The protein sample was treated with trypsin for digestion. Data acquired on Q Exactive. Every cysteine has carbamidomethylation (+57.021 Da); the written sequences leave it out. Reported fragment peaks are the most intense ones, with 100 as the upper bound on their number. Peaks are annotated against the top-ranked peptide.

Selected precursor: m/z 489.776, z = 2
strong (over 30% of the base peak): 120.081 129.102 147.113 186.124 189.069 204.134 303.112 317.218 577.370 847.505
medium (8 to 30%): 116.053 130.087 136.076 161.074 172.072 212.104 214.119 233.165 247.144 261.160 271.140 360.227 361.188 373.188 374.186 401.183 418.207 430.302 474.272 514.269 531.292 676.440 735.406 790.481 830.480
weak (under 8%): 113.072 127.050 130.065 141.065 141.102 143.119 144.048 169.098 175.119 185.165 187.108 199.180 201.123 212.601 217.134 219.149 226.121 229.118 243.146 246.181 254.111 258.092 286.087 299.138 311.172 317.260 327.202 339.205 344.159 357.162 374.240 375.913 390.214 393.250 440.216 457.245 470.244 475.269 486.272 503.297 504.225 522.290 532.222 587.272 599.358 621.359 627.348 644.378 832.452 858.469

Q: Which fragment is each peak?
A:
  120.081 Imm-F
  129.102 y1-H2O
  130.087 y1-NH3
  147.113 y1
  161.074 a2
  172.072 int. GN
  186.124 y2-H2O
  187.108 y2-NH3
  189.069 b2
  204.134 y2
  214.119 int. NV
  219.149 int. VF-CO
  233.165 int. FI-CO
  247.144 int. VF
  261.160 int. FI
  271.140 int. GNV
  286.087 b3-NH3
  303.112 b3
  317.218 y3
  360.227 int. VFI
  361.188 int. NVF
  418.207 int. GNVF
  430.302 y4
  474.272 int. NVFI
  532.222 b5-NH3
  577.370 y5
  676.440 y6
  790.481 y7
  830.480 y8-NH3
  847.505 y8

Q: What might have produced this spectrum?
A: MGNVFIIGK
P(correct): 0.99

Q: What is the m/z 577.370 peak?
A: Ion: y5. m/z: 577.370. Corresponds to the last 5 residues (FIIGK), charge 1+.